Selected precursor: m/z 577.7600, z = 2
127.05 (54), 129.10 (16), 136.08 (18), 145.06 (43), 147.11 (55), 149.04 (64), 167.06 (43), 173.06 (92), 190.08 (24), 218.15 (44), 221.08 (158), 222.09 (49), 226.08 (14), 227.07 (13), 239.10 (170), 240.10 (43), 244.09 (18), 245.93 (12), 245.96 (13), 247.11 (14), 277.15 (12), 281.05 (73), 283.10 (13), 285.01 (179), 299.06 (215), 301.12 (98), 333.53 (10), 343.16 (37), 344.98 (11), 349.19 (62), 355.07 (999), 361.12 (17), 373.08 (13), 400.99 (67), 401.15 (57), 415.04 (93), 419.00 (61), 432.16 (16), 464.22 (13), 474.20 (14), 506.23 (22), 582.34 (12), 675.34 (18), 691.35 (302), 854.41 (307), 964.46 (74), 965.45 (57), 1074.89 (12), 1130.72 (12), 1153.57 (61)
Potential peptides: {"GDQYINDMAK": "firm"}
Error: -1.7 ppm; Matched intensity: 33%; Bond coverage: 7 of 9; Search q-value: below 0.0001; Protein: Gastrulation defective protein 1 homolog isoform X1 (LOC113494463, A0A7E5VJV0); Position in protein: 295-304
Fragment ions:
m/z 129.10: y_1-H2O
m/z 136.08: imm(Y)
m/z 145.06: a_2
m/z 147.11: y_1
m/z 173.06: b_2
m/z 218.15: y_2
m/z 283.10: b_3-H2O
m/z 301.12: b_3
m/z 343.16: internal-IND
m/z 349.19: y_3
m/z 361.12: internal-NDM
m/z 432.16: internal-NDMA
m/z 464.22: y_4
m/z 474.20: internal-INDM
m/z 506.23: internal-YIND
m/z 691.35: y_6
m/z 854.41: y_7
m/z 964.46: y_8-H2O
m/z 965.45: y_8-NH3

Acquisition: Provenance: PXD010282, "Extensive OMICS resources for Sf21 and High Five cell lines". The study's record names Spodoptera frugiperda and Trichoplusia ni. Recorded for this sample: strain: High Five; material: cells; extract: tryptic peptides, high pH reversed-phase prefractionated; method: MaxQuant Andromeda peak list, HCD FTMS. Peptides were generated by digestion with trypsin. Fragments with a clear isotope pattern were recalculated as singly charged ions.